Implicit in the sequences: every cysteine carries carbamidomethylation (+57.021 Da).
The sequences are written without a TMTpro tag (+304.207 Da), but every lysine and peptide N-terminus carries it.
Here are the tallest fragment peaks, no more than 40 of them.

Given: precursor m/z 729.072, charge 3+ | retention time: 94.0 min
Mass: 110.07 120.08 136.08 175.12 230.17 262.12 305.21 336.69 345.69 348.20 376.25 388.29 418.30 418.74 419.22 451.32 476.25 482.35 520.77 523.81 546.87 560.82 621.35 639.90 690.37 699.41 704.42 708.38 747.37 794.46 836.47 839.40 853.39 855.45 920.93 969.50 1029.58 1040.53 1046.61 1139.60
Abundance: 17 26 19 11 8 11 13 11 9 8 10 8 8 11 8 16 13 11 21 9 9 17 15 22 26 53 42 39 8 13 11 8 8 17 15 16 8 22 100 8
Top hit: ASGTSFNAVPLHPNTVLR
How sure: 0.99
Share of listed intensity explained: 61%; Bonds covered: 10 of 17; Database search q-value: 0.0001; From protein: Zymogen granule membrane protein 16 (Zg16, Q8K0C5); Protein positions: 123-140; Species: Mus musculus; Neutral mass: 2184.194 Da
Ions assigned: imm(H) (110.07), imm(F) (120.08), y1 (175.12), int. FN (262.12), intact tag (305.21), int. PLH (348.20), b1 (376.25), y7(2+) (418.74), y9(2+) (523.81), b4 (621.35), b5-H2O (690.37), y6 (699.41), b5 (708.38), y7 (836.47), b6 (855.45), b7 (969.50), y9-NH3 (1029.58), b8 (1040.53), y9 (1046.61), b9 (1139.60)

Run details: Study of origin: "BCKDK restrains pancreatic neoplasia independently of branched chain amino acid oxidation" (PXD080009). The sample is from Mus musculus. Conditions of this sample: material: pancreas tissue; extract: phosphopeptide enrichment (Fe-NTA). The protein sample was treated with trypsin for digestion. Spectra from Orbitrap Fusion Lumos, fragmentation method HCD.